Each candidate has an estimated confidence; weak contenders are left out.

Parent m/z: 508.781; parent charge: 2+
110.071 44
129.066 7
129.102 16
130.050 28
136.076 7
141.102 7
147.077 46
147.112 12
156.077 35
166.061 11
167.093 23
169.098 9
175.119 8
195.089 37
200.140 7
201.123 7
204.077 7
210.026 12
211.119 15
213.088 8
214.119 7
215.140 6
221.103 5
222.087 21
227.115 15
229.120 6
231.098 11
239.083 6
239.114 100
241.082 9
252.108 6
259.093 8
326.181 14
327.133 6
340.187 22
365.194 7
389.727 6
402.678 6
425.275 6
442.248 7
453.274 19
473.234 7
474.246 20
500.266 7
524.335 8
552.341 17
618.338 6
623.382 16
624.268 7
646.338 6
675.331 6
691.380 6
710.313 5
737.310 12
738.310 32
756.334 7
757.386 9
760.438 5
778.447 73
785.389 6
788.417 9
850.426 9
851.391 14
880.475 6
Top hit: THPELLVAH
Estimated confidence: near certain, 99%
PTMs: none
Theoretical neutral mass: 1015.5451 Da
Cleavages seen: 4 of 8
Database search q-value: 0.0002
From protein: Heme oxygenase 1 (Hmox1, P14901)
Location: 124-132
Observed mass: 1015.547 Da
Cleavage: one end was not made by the enzyme
Order not shown by the fragments: T1-H2, P3-L6
Assignments: Imm-H = 110.071 | y1+ = 156.077 | a2+ = 211.119 | b2-H2O+ = 221.103 | y2+ = 227.115 | b2+ = 239.114 | y3+ = 326.181 | internal PEL = 340.187 | y7++ = 389.727 | internal PELL = 453.274 | p-NH3++ = 500.266 | internal PELLV = 552.341 | b6+ = 691.380 | y7-H2O+ = 760.438 | y7+ = 778.447

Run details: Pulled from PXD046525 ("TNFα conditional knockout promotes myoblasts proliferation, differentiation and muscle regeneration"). Material from Mus musculus was analysed. The sample: material: primary myoblasts; genotype: floxed control (Tnf flox); time: 2 days differentiation; extract: cytoplasmic protein fraction. Proteolytic enzyme: trypsin. Fragmentation was carried out by HCD, with Orbitrap Exploris 480 as the instrument.